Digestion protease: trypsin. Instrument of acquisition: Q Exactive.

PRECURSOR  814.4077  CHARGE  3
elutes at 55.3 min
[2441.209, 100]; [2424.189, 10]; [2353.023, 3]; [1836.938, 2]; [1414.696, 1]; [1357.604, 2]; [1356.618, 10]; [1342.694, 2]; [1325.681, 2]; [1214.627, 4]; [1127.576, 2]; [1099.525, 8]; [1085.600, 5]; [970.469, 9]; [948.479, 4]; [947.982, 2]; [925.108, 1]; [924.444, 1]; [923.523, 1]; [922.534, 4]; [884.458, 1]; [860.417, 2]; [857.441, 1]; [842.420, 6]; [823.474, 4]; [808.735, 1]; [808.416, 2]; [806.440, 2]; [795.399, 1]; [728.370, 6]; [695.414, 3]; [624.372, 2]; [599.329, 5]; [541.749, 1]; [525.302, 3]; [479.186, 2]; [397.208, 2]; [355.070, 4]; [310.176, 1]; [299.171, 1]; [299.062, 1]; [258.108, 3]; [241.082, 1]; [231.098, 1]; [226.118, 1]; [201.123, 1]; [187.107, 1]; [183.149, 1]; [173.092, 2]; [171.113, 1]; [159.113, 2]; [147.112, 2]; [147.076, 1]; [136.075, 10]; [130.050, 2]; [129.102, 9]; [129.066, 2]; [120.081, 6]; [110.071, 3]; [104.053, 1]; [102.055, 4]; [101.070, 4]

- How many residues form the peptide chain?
  Peptide length = 20 residues.

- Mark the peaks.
  2441.209 (precursor), 136.075 (immonium Y), 1356.618 (b11), 129.102 (y1-H2O), 970.469 (b8), 1099.525 (b9), 120.081 (immonium F), 728.370 (b6), 842.420 (b7), 1085.600 (y9), 599.329 (b5), 823.474 (y7), 922.534 (y8), 101.070 (immonium Q), 102.055 (immonium E), 1214.627 (y10), 525.302 (y4), 695.414 (y6), 147.112 (y1), 806.440 (y7-NH3), 397.208 (y3), 1325.681 (y11-NH3), 624.372 (y5), 808.416 (precursor-H2O³⁺), 1342.694 (y11), 147.076 (y2-NH3²⁺), 310.176 (y2), 299.171 (internal VQA), 541.749 (b9-NH3²⁺), 808.735 (precursor-NH3³⁺)

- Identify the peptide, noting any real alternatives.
  1. [-17.0265]-QARFLENQEQEYVQAVKSYK (near certain)

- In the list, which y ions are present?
  y1, y2, y3, y4, y5, y6, y7, y8, y9, y10 and y11.

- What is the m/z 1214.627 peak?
  Identity of m/z 1214.627: y10 - the last 10 residues (EYVQAVKSYK), charge 1+.